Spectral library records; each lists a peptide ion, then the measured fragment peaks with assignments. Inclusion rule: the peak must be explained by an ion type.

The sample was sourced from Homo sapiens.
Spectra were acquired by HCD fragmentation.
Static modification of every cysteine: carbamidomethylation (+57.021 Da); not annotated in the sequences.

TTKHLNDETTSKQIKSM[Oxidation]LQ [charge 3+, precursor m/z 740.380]
110.071|15% = Imm-H
130.050|23% = y1-NH3
147.077|89% = y1
175.108|26% = a2
203.102|15% = b2
216.135|16% = internal SK
230.150|15% = internal TK
251.150|13% = internal HL
260.160|44% = y2
331.199|18% = b3
450.245|38% = b4-H2O
470.231|12% = b8++
511.749|12% = b9-H2O++
520.755|15% = b9++
558.328|20% = y5-CH4SO
581.338|21% = b5
622.322|33% = y5
630.320|24% = y16+++
673.018|41% = y17+++
719.049|100% = precursor-CH4SO+++
734.376|50% = precursor-H2O+++
735.395|27% = y6
742.870|33% = b13++
810.406|12% = b7
819.907|17% = y14++
844.442|16% = y15-CH4SO++
844.941|24% = y15-CH4SO++ M+1
863.468|44% = y7
876.441|36% = y15++
912.976|31% = y16-CH4SO++
935.978|19% = y16-H2O++
939.456|30% = b8
944.974|86% = y16++
980.500|16% = b17++
991.568|16% = y8
1040.488|14% = b9
1228.580|18% = b11
P(correct): 99%

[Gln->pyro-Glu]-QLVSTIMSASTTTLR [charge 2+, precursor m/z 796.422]
175.119|8% = y1
296.197|14% = a3
324.192|57% = b3
389.253|7% = y3
393.214|9% = b4-H2O
411.224|4% = b4
433.211|2% = internal STIM
490.299|8% = y4
494.259|31% = b5-H2O
512.269|10% = b5
591.342|10% = y5
607.344|31% = b6-H2O
660.366|3% = y6-H2O
678.377|30% = y6
749.417|20% = y7
756.407|2% = b7
836.446|65% = y8
967.489|100% = y9
1080.564|22% = y10
1268.656|4% = y12
P(correct): 99%